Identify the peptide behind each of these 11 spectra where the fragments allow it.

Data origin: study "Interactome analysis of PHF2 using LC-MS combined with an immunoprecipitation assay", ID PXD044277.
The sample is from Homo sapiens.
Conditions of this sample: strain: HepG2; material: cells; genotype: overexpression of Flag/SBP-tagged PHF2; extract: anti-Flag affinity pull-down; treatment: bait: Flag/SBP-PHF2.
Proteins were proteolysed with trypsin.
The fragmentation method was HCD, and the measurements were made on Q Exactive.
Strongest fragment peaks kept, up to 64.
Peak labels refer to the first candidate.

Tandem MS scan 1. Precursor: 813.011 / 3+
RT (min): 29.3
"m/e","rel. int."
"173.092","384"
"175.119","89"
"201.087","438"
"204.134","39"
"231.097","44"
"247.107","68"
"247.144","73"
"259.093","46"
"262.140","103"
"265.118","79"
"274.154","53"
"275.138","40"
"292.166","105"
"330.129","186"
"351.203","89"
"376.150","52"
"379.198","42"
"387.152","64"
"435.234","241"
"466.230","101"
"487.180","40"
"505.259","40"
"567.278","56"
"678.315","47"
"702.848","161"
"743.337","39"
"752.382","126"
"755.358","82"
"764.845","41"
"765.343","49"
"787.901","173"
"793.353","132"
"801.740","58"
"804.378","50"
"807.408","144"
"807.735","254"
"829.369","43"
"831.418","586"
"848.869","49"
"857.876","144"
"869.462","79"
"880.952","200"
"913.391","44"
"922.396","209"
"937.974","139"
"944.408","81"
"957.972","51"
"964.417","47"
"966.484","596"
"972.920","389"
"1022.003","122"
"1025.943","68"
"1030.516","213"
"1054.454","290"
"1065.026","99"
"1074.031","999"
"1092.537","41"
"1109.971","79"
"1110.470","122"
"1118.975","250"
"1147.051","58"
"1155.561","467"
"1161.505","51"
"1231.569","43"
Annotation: {"262.140": "y2 +DK", "466.230": "y4 +GF", "567.278": "y5 +T", "755.358": "y7 +ST", "678.315": "y11^2", "793.353": "y13^2 +TE", "857.876": "y14^2 +E", "922.396": "y15^2 +E", "972.920": "y16^2 +T", "1054.454": "y17^2 +Y", "1118.975": "y18^2 +E", "201.087": "b2 +AE", "330.129": "b3 +E", "275.138": "y5-H2O^2", "848.869": "y14-H2O^2", "913.391": "y15-H2O^2", "1109.971": "y18-H2O^2", "1110.470": "y18-NH3^2", "173.092": "a2"}
Plausible peptides:
#1 AEEYTEETEEREE[+57.0215]STTGFDK - 20%
#2 AEEYTEETEERE[+57.0215]ESTTGFDK - 20%
#3 AEEYTEETEE[+57.0215]REESTTGFDK - 20%
#4 AEEYTEETE[+57.0215]EREESTTGFDK - 5%
#5 another sequence or form - 35%
Same sequence; the site is what is uncertain.

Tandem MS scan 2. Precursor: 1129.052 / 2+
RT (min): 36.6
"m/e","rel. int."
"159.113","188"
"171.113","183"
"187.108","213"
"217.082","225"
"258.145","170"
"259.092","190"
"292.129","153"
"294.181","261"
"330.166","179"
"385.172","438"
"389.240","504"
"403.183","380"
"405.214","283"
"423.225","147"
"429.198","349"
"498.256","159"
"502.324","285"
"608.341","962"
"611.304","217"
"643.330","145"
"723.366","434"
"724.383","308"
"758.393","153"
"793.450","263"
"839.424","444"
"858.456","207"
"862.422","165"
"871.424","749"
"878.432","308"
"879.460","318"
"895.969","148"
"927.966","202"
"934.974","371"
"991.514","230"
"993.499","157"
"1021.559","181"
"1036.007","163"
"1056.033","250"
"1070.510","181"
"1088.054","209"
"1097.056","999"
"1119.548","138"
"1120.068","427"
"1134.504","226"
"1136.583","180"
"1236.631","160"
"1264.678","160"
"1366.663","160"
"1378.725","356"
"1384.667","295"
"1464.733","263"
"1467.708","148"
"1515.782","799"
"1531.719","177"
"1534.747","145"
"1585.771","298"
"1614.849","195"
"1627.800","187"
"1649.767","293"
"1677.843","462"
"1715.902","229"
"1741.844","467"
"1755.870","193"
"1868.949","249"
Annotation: {"294.181": "y2 +FK", "423.225": "y3 +E", "608.341": "y5 +GK", "1136.583": "y9", "1384.667": "y11 +HQ[-17.0265]", "1741.844": "y14 +PIM[+15.9949]", "871.424": "y14^2", "927.966": "y15^2 +L", "1036.007": "y17^2 +SE", "187.108": "b2 +SV", "403.183": "b4 +SE", "1649.767": "b14", "405.214": "y3-H2O", "1119.548": "y9-NH3", "1366.663": "y11-H2O", "1467.708": "y12-CH4SO", "1677.843": "y14-CH4SO", "839.424": "y14-CH4SO^2", "862.422": "y14-H2O^2", "895.969": "y15-CH4SO^2", "385.172": "b4-H2O", "498.256": "b5-H2O", "1585.771": "b14-CH4SO", "159.113": "a2", "1097.056": "parent-CH4SO^2", "330.166": "internal-SEL"}
Plausible peptides:
#1 SVSELPIM[+15.9949]HQ[-17.0265]DWLNGKEFK - 60%
#2 SVSELPIM[+15.9949]HQDWLN[-17.0265]GKEFK - 10%
#3 another sequence or form - 30%
Same sequence; the site is what is uncertain.

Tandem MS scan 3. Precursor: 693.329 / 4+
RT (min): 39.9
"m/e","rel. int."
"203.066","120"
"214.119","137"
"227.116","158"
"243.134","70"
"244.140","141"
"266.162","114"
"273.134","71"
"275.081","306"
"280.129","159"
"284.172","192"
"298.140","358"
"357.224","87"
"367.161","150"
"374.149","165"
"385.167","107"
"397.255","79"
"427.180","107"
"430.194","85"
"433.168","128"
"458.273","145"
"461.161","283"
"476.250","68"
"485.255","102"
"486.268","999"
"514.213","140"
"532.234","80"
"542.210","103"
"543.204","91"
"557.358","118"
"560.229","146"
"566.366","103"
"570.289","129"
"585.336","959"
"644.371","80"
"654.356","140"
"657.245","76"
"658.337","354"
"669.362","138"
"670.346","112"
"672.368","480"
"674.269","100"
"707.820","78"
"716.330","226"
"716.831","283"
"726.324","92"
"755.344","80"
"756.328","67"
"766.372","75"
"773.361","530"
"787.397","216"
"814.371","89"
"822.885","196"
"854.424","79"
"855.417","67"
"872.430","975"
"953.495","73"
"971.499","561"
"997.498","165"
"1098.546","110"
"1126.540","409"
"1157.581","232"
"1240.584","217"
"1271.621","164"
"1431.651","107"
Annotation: {"284.172": "y2 +HK", "397.255": "y3 +L", "658.337": "y5 +TC[+57.0215]", "773.361": "y6 +D", "872.430": "y7 +V", "971.499": "y8 +V", "1157.581": "y9 +W", "1271.621": "y10 +N", "1431.651": "y11 +C[+57.0215]", "716.330": "y11^2", "822.885": "y13^2 +NV", "244.140": "b2 +SR", "357.224": "b3 +L", "486.268": "b4 +E", "585.336": "b5 +V", "672.368": "b6 +S", "787.397": "b7 +D", "997.498": "b9 +D[-18.0106]L", "1126.540": "b10 +E", "1240.584": "b11 +N", "266.162": "y2-H2O", "756.328": "y6-NH3", "854.424": "y7-H2O", "953.495": "y8-H2O", "570.289": "y9-H2O^2", "707.820": "y11-NH3^2", "814.371": "y13-NH3^2", "227.116": "b2-NH3", "654.356": "b6-H2O", "458.273": "a4", "644.371": "a6", "1098.546": "a10", "203.066": "internal-SD", "214.119": "internal-NV", "243.134": "internal-LE", "275.081": "internal-C[+57.0215]N", "374.149": "internal-NVC[+57.0215]", "461.161": "internal-C[+57.0215]NW", "560.229": "internal-VC[+57.0215]NW", "716.831": "y11^2 isotope"}
Plausible peptides:
#1 SRLEVSDD[-18.0106]LENVC[+57.0215]NWVVDTC[+57.0215]LHK - 80%
#2 another sequence or form - 20%

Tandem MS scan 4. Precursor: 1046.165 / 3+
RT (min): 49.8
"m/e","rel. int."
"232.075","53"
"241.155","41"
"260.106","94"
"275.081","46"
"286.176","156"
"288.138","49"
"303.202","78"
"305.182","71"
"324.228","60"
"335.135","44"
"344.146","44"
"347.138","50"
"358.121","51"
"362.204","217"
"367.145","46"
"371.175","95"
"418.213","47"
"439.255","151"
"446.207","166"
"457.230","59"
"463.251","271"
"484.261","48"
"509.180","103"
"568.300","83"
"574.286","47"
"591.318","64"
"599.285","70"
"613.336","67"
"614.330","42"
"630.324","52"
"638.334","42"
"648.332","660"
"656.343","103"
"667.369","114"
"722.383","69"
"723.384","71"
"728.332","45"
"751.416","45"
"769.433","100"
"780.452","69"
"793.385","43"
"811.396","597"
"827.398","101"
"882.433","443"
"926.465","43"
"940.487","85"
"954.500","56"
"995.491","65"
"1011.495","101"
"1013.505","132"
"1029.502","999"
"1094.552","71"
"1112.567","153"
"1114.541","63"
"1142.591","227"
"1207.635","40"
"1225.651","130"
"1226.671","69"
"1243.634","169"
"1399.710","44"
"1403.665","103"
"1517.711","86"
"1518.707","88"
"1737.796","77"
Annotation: none made
Plausible peptides: unassigned

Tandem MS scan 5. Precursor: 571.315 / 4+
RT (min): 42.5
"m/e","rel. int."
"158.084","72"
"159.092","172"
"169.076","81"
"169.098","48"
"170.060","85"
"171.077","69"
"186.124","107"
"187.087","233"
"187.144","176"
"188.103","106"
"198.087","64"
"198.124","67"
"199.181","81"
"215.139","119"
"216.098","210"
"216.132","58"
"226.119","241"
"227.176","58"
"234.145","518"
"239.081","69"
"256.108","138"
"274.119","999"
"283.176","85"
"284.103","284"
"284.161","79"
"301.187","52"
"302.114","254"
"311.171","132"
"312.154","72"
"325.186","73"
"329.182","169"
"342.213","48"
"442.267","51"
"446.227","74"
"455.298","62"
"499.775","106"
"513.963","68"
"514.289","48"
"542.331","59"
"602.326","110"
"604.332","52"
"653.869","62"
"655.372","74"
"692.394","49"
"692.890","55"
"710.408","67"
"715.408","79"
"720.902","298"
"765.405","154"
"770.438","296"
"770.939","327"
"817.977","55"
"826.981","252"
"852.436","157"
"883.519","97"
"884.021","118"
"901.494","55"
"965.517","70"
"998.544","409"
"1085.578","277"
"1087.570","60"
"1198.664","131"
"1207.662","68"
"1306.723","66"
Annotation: {"234.145": "y2 +SK", "446.227": "y4 +PD", "602.326": "y5 +R", "715.408": "y6 +I", "901.494": "y7 +W", "998.544": "y8 +P", "499.775": "y8^2", "1085.578": "y9 +S", "1198.664": "y10 +L", "692.394": "y11^2 +K[+57.0215]", "720.902": "y12^2 +G", "770.438": "y13^2 +V", "513.963": "y13^3", "826.981": "y14^2 +I", "883.519": "y15^2 +L", "302.114": "b2 +DW", "216.132": "y2-H2O", "817.977": "y14-H2O^2", "284.103": "b2-H2O", "274.119": "a2", "187.144": "internal-TL-CO", "188.103": "internal-NT-CO", "198.087": "internal-NT-H2O", "199.181": "internal-LI-CO", "215.139": "internal-TL", "216.098": "internal-NT", "227.176": "internal-LI", "311.171": "internal-NTL-H2O", "329.182": "internal-NTL", "342.213": "internal-VGK[+57.0215]", "442.267": "internal-NTLI", "455.298": "internal-IVGK[+57.0215]", "765.405": "internal-PWIRPD", "159.092": "imm(W)", "692.890": "y11^2 isotope", "770.939": "y13^2 isotope", "884.021": "y15^2 isotope"}
Plausible peptides:
#1 DWNTLIVGK[+57.0215]LSPWIRPDSK - 75%
#2 another sequence or form - 25%

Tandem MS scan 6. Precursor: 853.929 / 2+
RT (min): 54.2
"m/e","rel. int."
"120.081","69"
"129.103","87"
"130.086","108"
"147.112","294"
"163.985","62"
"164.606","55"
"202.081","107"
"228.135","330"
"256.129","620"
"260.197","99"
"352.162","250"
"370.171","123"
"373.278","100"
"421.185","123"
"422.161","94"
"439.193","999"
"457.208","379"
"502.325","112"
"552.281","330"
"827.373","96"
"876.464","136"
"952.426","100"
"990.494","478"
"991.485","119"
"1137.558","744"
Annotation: {"147.112": "y1 +K", "260.197": "y2 +I", "373.278": "y3 +L", "502.325": "y4 +E", "876.464": "y7 +NME", "990.494": "y8 +N", "1137.558": "y9 +F", "256.129": "b2 +[+27.9949]-NL", "370.171": "b3 +N", "457.208": "b4 +S", "129.103": "y1-H2O", "130.086": "y1-NH3", "352.162": "b3-H2O", "439.193": "b4-H2O", "552.281": "b5-H2O", "228.135": "a2", "202.081": "internal-NS", "120.081": "imm(F)"}
Plausible peptides:
#1 [+27.9949]-NLNSLFNNMEELIK - 90%
Backbone bonds with an ion: 10 of 13

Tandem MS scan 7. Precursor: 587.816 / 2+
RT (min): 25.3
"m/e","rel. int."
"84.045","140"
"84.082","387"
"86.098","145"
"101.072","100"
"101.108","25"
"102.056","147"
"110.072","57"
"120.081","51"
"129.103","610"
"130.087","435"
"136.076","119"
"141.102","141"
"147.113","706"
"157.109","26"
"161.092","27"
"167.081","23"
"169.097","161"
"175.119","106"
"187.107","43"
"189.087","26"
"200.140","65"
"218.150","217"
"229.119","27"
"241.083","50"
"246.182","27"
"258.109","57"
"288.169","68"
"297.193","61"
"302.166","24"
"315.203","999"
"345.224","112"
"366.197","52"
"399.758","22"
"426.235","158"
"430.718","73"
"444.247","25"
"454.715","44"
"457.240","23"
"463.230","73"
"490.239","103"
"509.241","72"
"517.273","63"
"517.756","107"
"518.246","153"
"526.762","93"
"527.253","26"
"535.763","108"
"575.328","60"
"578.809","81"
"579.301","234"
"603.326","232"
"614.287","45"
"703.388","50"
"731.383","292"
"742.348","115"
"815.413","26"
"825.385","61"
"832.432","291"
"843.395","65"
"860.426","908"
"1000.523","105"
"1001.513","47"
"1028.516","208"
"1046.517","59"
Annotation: {"147.113": "y1 +K", "218.150": "y2 +A", "315.203": "y3 +P", "444.247": "y4 +E", "490.239": "b3 +RE[+57.0215]F", "603.326": "b4 +I", "302.166": "b4^2", "731.383": "b5 +Q", "366.197": "b5^2", "860.426": "b6 +E", "430.718": "b6^2", "1028.516": "b8 +PA", "129.103": "y1-H2O", "130.087": "y1-NH3", "200.140": "y2-H2O", "297.193": "y3-H2O", "426.235": "y4-H2O", "843.395": "b6-NH3", "575.328": "a4", "703.388": "a5", "832.432": "a6", "1000.523": "a8", "578.809": "parent-H2O^2", "579.301": "parent-NH3^2", "141.102": "internal-PA-CO", "169.097": "internal-PA", "258.109": "internal-QE", "84.045": "imm(E-H2O)", "84.082": "imm(K-NH3)", "86.098": "imm(L/I)", "101.072": "imm(Q)", "101.108": "imm(K)", "102.056": "imm(E)", "120.081": "imm(F)"}
Plausible peptides:
#1 RE[+57.0215]FIQEPAK - 70%
#2 another sequence or form - 30%

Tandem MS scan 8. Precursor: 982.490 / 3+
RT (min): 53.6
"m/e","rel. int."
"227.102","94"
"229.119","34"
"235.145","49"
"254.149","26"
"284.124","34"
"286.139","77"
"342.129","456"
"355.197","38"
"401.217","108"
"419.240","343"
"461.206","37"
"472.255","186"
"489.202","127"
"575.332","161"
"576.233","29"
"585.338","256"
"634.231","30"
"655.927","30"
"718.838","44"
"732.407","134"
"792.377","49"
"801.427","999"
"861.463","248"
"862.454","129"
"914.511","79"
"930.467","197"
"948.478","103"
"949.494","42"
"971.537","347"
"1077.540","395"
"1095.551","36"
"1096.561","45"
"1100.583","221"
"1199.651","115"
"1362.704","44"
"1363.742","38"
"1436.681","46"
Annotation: {"419.240": "y3 +PFR", "575.332": "y5 +GV", "801.427": "y7 +PE", "914.511": "y8 +L", "971.537": "y9 +G", "1100.583": "y10 +E", "1199.651": "y11 +V", "1362.704": "y12 +Y", "254.149": "b2 +[+57.0215]-VP", "401.217": "b3 +F", "472.255": "b4 +A", "585.338": "b5 +L", "732.407": "b6 +F", "861.463": "b7 +E", "948.478": "b8 +S", "1095.551": "b9 +F", "1436.681": "b12 +PED", "930.467": "b8-H2O", "1077.540": "b9-H2O", "227.102": "internal-PE", "229.119": "internal-VE", "284.124": "internal-PEG", "286.139": "internal-VEG", "342.129": "internal-PED", "461.206": "internal-ESFP", "489.202": "internal-FPED", "1096.561": "b9 isotope"}
Plausible peptides:
#1 [+57.0215]-VPFALFESFPEDFYVEGLPEGVPFR - 75%
#2 another sequence or form - 25%

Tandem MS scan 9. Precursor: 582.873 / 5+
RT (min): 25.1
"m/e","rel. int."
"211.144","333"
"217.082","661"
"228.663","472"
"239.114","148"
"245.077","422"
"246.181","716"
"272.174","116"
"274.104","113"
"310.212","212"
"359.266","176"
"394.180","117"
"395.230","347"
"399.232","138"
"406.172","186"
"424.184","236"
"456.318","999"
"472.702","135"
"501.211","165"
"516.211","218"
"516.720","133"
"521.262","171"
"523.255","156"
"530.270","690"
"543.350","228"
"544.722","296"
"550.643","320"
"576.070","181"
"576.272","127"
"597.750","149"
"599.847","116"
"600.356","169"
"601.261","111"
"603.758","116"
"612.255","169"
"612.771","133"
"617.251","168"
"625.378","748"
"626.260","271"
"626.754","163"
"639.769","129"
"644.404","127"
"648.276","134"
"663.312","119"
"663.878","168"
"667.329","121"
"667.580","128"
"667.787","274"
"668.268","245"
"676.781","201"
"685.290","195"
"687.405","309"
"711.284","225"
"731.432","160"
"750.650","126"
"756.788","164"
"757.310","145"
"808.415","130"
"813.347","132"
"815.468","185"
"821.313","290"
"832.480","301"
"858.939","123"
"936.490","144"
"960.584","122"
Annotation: {"246.181": "y2 +VK", "359.266": "y3 +I", "456.318": "y4 +P", "228.663": "y4^2", "543.350": "y5 +S", "272.174": "y5^2", "644.404": "y6 +T", "731.432": "y7 +S", "832.480": "y8 +T", "960.584": "y9 +K", "599.847": "y11^2 +TH", "808.415": "y14^2 +C[+57.0215]E[+57.0215]A", "858.939": "y15^2 +T", "245.077": "b2 +DE", "472.702": "b7^2", "516.211": "b8^2 +S", "597.750": "b9^2 +Y", "648.276": "b10^2 +T", "821.313": "b12^2 +C[+57.0215]E[+57.0215]", "217.082": "a2", "310.212": "internal-PIV"}
Plausible peptides:
#1 DEYERHNSYTC[+57.0215]E[+57.0215]ATHKTSTSPIVK - 25%
#2 DEYERH[+57.0215]NSYTC[+57.0215]EATHKTSTSPIVK - 25%
#3 DEYE[+57.0215]RHNSYTC[+57.0215]EATHKTSTSPIVK - 15%
#4 DEYERHNSYTC[+57.0215]EATH[+57.0215]KTSTSPIVK - 5%
#5 another sequence or form - 30%
Same sequence; the site is what is uncertain.

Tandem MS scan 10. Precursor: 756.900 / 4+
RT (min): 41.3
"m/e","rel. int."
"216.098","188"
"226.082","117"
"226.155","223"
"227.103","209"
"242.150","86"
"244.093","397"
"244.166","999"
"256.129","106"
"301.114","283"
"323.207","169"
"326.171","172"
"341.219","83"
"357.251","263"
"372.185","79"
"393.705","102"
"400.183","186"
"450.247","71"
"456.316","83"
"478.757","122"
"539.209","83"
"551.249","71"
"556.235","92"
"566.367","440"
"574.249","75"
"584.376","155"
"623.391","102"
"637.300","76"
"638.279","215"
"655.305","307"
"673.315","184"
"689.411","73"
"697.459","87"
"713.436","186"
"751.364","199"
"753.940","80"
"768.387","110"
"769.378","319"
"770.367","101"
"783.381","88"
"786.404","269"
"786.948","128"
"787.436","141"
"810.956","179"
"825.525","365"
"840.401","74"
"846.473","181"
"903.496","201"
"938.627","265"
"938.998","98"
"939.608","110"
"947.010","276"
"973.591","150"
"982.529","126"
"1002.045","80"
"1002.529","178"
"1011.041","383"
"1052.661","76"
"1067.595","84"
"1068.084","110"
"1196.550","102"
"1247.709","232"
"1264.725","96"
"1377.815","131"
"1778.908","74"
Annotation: none made
Plausible peptides: no peptide assigned

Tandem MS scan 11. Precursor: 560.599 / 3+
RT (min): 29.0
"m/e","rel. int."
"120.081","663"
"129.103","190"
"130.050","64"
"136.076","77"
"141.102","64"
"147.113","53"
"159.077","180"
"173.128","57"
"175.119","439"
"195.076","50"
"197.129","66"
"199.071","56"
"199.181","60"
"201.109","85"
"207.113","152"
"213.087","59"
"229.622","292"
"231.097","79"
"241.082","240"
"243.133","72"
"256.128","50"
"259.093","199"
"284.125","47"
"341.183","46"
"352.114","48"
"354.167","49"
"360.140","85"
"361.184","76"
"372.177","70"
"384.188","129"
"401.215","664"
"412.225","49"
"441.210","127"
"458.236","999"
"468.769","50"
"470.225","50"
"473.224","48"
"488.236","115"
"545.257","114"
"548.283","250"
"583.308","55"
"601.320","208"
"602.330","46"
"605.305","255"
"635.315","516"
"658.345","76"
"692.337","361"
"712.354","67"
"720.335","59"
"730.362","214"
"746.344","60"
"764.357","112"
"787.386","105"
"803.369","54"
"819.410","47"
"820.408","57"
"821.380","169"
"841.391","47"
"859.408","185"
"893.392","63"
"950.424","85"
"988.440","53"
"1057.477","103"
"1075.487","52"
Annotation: {"175.119": "y1 +R", "361.184": "y2 +E[+57.0215]", "458.236": "y3 +P", "229.622": "y3^2", "605.305": "y4 +F", "692.337": "y5 +S", "821.380": "y6 +E", "950.424": "y7 +E", "488.236": "b4", "601.320": "b5 +L", "730.362": "b6 +E", "859.408": "b7 +E", "988.440": "b8 +E", "1075.487": "b9 +S", "441.210": "y3-NH3", "803.369": "y6-H2O", "341.183": "b3-H2O", "470.225": "b4-H2O", "583.308": "b5-H2O", "712.354": "b6-H2O", "841.391": "b7-H2O", "1057.477": "b9-H2O", "213.087": "internal-TE-H2O", "231.097": "internal-TE", "241.082": "internal-EE-H2O", "243.133": "internal-EL", "256.128": "internal-PE[+57.0215]-CO", "259.093": "internal-EE", "284.125": "internal-PE[+57.0215]", "354.167": "internal-EEL-H2O", "360.140": "internal-TEE", "372.177": "internal-EEL", "473.224": "internal-TEEL", "120.081": "imm(F)"}
Plausible peptides:
#1 KTEELEEESFPE[+57.0215]R - 75%
#2 another sequence or form - 25%